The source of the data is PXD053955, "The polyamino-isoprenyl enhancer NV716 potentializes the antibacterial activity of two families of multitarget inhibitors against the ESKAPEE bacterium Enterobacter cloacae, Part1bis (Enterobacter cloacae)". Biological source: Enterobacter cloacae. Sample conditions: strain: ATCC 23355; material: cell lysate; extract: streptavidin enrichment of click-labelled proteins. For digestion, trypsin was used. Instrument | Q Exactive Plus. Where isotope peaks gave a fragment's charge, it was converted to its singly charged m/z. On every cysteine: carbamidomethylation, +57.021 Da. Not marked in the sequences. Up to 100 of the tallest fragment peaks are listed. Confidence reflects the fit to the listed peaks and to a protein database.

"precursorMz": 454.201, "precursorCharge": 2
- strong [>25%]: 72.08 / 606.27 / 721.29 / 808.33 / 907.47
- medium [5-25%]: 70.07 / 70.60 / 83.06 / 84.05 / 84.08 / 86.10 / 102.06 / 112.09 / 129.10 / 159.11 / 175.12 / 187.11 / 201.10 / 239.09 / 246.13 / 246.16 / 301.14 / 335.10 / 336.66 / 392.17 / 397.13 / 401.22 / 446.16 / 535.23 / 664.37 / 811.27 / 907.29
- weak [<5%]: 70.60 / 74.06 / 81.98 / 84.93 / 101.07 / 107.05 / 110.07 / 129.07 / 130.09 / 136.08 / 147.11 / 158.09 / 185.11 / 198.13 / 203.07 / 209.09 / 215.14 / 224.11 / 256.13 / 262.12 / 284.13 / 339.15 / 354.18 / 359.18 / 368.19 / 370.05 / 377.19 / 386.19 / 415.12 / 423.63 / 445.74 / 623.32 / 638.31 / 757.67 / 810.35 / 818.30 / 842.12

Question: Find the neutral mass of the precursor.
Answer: The expression (m/z − 1.00728) × 2 evaluates to 906.387 Da.

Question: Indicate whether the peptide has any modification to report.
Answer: No, none to report.

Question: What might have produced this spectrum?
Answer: VSDACEAR [99%]

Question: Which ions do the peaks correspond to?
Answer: 175.12 y1, 246.16 y2, 535.23 y4, 606.27 y5, 721.29 y6, 808.33 y7, 187.11 b2, 158.09 y1-NH3, 284.13 b3-H2O, 159.11 a2, 203.07 SD internal, 72.08 immonium V, 84.05 immonium E-H2O, 102.06 immonium E, 112.09 immonium R-NH3

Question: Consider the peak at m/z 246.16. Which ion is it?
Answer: At m/z 246.16 the ion is y2, which denotes the last 2 residues (AR), charge 1+.

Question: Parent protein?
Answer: Siroheme synthase (cobA, A0A330GQE3), residues 89 to 96; it is shared, with other genes numbering 2.

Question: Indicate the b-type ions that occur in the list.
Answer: b2.

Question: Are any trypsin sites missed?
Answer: It has none.